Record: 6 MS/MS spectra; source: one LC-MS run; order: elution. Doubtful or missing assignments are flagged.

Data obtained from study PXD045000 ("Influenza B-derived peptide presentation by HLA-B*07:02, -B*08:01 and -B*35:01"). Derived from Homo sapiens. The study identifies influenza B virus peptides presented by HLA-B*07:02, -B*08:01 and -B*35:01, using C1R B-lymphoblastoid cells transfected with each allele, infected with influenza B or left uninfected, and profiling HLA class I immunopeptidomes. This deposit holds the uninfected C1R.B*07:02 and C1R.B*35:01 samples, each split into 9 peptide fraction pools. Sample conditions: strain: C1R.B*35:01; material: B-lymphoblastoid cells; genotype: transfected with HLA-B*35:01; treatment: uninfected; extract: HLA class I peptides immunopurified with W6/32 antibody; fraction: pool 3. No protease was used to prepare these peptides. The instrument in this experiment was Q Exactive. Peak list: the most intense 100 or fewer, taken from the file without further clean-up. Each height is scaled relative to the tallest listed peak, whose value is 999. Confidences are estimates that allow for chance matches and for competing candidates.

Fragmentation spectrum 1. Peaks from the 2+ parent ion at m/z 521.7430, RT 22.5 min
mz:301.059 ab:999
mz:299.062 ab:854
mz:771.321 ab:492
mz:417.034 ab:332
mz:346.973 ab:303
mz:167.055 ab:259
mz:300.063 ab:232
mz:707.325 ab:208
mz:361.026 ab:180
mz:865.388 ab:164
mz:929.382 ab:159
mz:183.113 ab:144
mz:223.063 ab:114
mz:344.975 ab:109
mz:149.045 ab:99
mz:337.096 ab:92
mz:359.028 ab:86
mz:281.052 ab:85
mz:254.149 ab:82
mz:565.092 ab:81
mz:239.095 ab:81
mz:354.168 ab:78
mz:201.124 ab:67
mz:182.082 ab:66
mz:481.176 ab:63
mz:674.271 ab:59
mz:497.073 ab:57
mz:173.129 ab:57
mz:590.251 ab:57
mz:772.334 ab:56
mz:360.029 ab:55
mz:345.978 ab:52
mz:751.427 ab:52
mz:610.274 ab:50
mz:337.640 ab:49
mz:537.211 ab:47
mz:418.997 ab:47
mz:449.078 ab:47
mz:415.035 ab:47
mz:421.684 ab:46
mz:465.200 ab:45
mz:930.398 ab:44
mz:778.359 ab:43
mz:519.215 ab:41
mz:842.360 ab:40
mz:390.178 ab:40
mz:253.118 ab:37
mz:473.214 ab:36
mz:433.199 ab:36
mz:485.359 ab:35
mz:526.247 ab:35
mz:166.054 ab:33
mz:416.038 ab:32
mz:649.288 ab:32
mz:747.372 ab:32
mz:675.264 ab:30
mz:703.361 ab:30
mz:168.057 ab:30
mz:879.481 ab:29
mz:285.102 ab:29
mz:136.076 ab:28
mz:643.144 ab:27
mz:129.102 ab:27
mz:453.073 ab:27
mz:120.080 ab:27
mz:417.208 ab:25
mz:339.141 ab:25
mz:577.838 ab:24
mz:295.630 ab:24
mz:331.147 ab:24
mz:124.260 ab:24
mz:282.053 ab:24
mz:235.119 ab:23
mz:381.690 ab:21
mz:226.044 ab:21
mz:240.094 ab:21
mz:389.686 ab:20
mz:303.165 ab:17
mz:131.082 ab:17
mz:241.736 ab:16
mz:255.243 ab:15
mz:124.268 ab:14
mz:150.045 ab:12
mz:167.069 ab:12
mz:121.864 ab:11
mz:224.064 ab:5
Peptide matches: {"ISAPHM(+15.99)HAY": "99%"}
Theoretical neutral mass: 1041.4702 Da
Cleavages seen: 8 of 8
Neutral mass: 1041.471 Da
Annotated peaks:
- y1, 182.082
- y2, 253.118
- y3, 390.178
- y4, 537.211
- y5, 674.271
- y5^2+, 337.640
- y6, 771.321
- y7, 842.360
- y7^2+, 421.684
- y8^2+, 465.200
- b2, 201.124
- y4-CH4SO, 473.214
- y5-CH4SO, 610.274
- y6-CH4SO, 707.325
- y7-CH4SO, 778.359
- y7-CH4SO^2+, 389.686
- y8-CH4SO^2+, 433.199
- b2-H2O, 183.113
- b3-H2O, 254.149
- a2, 173.129
- internal-PHM(+15.99)H, 519.215
- internal-PHM(+15.99)HA, 590.251
- imm(Y), 136.076

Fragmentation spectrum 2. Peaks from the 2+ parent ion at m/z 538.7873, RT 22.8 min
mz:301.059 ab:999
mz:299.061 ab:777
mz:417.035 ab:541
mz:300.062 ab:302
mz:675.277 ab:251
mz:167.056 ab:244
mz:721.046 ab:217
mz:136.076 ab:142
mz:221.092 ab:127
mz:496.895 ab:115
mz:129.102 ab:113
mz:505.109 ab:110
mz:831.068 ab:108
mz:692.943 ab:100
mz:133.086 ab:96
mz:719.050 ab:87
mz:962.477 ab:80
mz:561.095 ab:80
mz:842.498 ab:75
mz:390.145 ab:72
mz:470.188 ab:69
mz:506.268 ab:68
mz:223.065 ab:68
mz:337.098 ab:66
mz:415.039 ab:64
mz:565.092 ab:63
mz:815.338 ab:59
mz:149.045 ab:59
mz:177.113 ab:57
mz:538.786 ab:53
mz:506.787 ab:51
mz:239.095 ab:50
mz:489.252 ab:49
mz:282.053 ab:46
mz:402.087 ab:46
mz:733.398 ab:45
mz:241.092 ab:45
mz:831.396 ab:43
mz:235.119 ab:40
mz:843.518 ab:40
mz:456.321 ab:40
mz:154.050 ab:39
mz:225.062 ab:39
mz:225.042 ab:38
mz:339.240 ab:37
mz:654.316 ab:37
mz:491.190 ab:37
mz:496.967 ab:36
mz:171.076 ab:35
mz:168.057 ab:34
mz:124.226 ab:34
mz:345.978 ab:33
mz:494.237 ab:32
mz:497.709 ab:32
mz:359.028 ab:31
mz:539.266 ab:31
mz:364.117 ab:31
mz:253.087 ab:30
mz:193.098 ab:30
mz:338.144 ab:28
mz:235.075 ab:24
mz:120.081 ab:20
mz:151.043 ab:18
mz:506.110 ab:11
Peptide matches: unknown
Neutral mass: 1075.560 Da

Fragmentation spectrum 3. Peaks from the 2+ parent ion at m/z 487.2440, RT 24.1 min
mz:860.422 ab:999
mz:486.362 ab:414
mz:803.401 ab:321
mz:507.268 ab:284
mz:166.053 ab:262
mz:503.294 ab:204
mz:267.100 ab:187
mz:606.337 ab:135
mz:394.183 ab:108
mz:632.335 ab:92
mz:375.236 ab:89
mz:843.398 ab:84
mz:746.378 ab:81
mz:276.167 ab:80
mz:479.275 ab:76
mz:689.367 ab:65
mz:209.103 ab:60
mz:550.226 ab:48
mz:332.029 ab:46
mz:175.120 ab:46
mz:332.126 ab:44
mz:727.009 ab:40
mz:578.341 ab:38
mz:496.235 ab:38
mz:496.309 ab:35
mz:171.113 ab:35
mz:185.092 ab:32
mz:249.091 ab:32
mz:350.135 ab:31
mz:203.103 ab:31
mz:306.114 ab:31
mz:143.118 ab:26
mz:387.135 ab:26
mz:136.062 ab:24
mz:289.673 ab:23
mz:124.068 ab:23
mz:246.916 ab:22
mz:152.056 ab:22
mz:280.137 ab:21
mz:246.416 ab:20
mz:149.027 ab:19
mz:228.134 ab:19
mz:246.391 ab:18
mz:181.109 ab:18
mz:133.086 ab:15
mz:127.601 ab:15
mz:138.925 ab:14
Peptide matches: unknown
Neutral mass: 972.473 Da

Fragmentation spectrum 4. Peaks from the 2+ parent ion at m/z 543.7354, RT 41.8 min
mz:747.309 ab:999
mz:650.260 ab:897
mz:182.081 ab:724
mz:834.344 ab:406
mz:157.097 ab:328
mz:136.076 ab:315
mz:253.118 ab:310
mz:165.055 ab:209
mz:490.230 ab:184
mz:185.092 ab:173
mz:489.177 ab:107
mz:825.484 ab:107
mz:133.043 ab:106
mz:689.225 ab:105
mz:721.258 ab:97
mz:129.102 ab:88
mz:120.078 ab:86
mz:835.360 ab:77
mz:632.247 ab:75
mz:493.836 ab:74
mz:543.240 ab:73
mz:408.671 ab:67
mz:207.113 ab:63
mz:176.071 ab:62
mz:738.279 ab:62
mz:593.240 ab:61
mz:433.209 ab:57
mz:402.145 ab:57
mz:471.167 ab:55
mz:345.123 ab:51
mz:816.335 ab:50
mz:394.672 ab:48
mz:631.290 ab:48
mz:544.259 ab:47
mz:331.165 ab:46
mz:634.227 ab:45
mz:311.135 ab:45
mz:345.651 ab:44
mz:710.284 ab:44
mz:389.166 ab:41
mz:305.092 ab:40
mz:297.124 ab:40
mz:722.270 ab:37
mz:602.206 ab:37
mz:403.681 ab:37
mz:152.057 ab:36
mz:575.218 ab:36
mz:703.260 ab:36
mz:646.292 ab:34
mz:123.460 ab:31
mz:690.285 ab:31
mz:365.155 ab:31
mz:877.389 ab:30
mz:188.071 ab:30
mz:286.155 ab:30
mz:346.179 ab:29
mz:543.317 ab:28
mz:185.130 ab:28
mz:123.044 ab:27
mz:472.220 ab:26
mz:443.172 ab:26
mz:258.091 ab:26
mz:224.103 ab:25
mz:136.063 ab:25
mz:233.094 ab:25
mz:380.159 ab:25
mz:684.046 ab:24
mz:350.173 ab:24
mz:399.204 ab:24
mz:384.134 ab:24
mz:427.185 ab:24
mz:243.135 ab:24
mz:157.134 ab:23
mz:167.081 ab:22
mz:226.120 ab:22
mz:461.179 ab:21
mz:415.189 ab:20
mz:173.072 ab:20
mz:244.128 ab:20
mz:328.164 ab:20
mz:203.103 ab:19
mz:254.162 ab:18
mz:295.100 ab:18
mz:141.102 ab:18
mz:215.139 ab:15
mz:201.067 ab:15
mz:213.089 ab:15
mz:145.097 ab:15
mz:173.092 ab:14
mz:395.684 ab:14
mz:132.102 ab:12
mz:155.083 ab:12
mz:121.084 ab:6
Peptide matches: no confident match
Neutral mass: 1085.456 Da

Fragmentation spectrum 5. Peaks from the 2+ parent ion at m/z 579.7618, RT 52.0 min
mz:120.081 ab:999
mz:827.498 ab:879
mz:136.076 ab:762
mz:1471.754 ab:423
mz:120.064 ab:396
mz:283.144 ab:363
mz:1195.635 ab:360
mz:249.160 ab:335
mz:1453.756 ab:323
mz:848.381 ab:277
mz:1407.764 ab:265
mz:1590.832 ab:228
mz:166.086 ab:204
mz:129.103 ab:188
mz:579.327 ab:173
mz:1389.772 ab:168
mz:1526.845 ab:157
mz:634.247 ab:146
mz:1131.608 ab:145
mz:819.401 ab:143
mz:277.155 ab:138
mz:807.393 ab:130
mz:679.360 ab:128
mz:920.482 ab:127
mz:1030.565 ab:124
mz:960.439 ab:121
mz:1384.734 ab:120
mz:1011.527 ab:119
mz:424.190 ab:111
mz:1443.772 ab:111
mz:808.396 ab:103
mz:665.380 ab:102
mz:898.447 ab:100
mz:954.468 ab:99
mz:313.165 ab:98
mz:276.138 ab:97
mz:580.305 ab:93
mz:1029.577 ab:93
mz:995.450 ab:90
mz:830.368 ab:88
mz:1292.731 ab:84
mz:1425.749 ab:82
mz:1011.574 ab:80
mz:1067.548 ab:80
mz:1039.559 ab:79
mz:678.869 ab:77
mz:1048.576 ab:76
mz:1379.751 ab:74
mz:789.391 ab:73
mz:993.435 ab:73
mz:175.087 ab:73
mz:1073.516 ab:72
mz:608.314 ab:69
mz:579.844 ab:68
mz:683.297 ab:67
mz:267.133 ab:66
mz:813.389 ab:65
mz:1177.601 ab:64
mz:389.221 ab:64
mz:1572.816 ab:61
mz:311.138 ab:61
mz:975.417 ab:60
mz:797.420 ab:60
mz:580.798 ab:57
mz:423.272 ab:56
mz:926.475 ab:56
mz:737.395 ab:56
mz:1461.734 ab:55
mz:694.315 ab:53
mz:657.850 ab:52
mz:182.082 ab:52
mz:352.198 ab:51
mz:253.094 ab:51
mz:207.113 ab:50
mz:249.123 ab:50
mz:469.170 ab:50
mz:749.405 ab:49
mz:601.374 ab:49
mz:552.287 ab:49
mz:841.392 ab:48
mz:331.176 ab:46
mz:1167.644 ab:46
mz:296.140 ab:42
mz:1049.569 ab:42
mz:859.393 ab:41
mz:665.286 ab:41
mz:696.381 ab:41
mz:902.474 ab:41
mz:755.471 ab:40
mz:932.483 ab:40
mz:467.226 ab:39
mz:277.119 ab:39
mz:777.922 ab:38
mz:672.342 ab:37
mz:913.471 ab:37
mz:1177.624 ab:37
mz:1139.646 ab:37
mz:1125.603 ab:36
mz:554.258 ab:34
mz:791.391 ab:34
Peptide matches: {"YFTIHDSEF": "80%", "something unlisted": "20%"}
Neutral mass: 1157.509 Da
Annotated peaks:
- y1, 166.086
- y5, 634.247
- y7, 848.381
- y8, 995.450
- b2, 311.138
- b8, 993.435
- y2-H2O, 277.119
- y7-H2O, 830.368
- b8-H2O, 975.417
- a2, 283.144
- internal-TIH, 352.198
- internal-TIHD, 467.226
- internal-HDSE, 469.170
- imm(F), 120.081
- imm(Y), 136.076

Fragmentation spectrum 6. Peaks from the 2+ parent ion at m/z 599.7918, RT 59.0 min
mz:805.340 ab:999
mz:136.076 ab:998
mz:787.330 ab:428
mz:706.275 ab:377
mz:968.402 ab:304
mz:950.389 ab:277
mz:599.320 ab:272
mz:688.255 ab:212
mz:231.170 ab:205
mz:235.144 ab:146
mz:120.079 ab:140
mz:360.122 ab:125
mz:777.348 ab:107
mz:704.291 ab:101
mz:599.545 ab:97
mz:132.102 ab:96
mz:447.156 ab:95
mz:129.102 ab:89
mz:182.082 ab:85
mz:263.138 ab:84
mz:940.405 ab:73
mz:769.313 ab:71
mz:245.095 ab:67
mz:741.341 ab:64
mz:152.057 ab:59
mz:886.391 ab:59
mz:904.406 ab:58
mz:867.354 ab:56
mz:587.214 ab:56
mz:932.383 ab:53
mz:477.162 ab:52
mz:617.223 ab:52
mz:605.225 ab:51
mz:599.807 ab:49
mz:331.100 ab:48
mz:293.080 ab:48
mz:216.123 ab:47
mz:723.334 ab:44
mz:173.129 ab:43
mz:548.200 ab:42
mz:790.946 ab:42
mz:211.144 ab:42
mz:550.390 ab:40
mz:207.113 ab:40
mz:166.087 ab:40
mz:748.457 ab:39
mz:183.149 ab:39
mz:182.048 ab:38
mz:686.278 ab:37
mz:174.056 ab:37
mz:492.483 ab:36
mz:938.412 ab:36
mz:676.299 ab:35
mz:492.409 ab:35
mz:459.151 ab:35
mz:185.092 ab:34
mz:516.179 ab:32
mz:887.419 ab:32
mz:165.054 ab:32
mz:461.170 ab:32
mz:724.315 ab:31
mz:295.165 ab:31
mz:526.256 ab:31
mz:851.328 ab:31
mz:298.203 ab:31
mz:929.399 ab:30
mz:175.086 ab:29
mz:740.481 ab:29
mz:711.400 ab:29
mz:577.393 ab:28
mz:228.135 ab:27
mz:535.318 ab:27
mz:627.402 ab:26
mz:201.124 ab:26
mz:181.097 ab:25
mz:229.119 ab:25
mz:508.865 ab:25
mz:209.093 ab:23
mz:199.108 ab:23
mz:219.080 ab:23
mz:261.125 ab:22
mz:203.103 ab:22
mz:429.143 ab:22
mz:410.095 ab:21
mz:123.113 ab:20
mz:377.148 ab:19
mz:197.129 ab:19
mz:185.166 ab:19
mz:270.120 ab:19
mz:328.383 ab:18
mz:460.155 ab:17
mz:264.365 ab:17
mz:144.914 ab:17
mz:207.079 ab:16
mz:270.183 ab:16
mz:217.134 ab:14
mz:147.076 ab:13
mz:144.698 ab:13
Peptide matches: {"TPM(+15.99)DSSAVYVL": "98%"}
Theoretical neutral mass: 1197.5587 Da
Cleavages seen: 7 of 10
Neutral mass: 1197.569 Da
Annotated peaks:
- y1, 132.102
- y2, 231.170
- b2, 199.108
- b4, 461.170
- b5, 548.200
- b7, 706.275
- b8, 805.340
- b9, 968.402
- b2-H2O, 181.097
- b6-H2O, 617.223
- b7-H2O, 688.255
- b8-CH4SO, 741.341
- b8-H2O, 787.330
- b9-CH4SO, 904.406
- b9-H2O, 950.389
- a8, 777.348
- a9, 940.405
- internal-VY-CO, 235.144
- internal-PM(+15.99), 245.095
- internal-VY, 263.138
- internal-PM(+15.99)D, 360.122
- internal-PM(+15.99)DS, 447.156
- internal-PM(+15.99)DSSA, 605.225
- imm(Y), 136.076